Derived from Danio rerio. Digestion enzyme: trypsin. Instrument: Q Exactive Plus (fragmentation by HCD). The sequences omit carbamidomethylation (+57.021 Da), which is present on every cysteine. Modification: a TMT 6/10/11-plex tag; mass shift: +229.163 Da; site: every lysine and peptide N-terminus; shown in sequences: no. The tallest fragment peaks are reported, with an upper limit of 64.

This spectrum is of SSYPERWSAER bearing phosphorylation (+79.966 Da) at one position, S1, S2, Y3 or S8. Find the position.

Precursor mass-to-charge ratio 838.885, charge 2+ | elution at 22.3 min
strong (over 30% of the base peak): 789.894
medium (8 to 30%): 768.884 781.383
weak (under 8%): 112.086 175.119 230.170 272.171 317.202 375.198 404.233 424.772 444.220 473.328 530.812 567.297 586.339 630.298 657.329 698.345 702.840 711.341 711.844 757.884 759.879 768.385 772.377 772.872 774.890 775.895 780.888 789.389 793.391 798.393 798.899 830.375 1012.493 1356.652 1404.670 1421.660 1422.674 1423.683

The location is S8: SSYPERWS(+79.97)AER. The signal assigned to b(3) at 567.297 and b(5) at 793.391 is compatible with S8 and not with Y3. b(2) at 404.233, b(3) at 567.297 and b(5) at 793.391 will fit S8 but will not fit S2. b(2) at 404.233, b(3) at 567.297 and b(5) at 793.391 can be matched with the modification on S8, but not with it on S1.

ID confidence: very high, 99%
Identified fragments: 112.086 imm R-NH3, 175.119 y(1), 230.170 cleaved tag, 317.202 b(1), 375.198 y(3), 404.233 b(2), 444.220 y(4)-H3PO4, 567.297 b(3), 630.298 y(5)-H3PO4, 702.840 b(10)-H3PO4^2, 789.894 precursor-H3PO4^2, 793.391 b(5), 830.375 precursor-NH3^2, 1012.493 y(8)-H3PO4, 1404.670 b(10)-H3PO4